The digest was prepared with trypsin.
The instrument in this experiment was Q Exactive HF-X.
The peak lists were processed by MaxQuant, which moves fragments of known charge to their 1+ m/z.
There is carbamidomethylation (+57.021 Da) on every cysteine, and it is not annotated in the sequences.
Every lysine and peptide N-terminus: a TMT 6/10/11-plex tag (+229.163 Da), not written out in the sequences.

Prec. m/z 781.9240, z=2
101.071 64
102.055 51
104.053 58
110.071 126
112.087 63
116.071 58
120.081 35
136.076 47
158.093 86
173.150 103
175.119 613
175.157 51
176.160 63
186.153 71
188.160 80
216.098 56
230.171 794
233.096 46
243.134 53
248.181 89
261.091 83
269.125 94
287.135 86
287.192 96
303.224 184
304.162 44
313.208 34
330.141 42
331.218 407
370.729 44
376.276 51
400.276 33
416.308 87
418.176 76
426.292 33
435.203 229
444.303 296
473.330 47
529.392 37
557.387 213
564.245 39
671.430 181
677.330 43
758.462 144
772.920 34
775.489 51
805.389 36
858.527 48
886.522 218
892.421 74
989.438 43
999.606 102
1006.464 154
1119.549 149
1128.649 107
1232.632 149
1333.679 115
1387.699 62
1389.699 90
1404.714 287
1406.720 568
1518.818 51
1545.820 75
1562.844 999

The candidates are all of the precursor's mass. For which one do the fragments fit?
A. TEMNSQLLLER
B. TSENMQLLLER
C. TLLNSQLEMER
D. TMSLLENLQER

Pick C, TLLNSQLEMER.

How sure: high
Matched peaks: imm. Q at 101.071 | imm. E at 102.055 | imm. M at 104.053 | imm. R-NH3 at 112.087 | y1-NH3 at 158.093 | y1 at 175.119 | internal SQ at 216.098 | whole tag at 230.171 | internal EM-CO at 233.096 | internal LE at 243.134 | internal EM at 261.091 | y2-NH3 at 287.135 | a1 at 303.224 | y2 at 304.162 | internal NSQ at 330.141 | b1 at 331.218 | a2 at 416.308 | y3-NH3 at 418.176 | b2-H2O at 426.292 | y3 at 435.203 | b2 at 444.303 | a3 at 529.392 | b3 at 557.387 | y4 at 564.245 | b4 at 671.430 | y5 at 677.330 | b5 at 758.462 | prec-H2O²⁺ at 772.920 | y6 at 805.389 | a6 at 858.527 | b6 at 886.522 | y7 at 892.421 | y8-NH3 at 989.438 | b7 at 999.606 | y8 at 1006.464 | y9 at 1119.549 | b8 at 1128.649 | y10 at 1232.632 | prec at 1562.844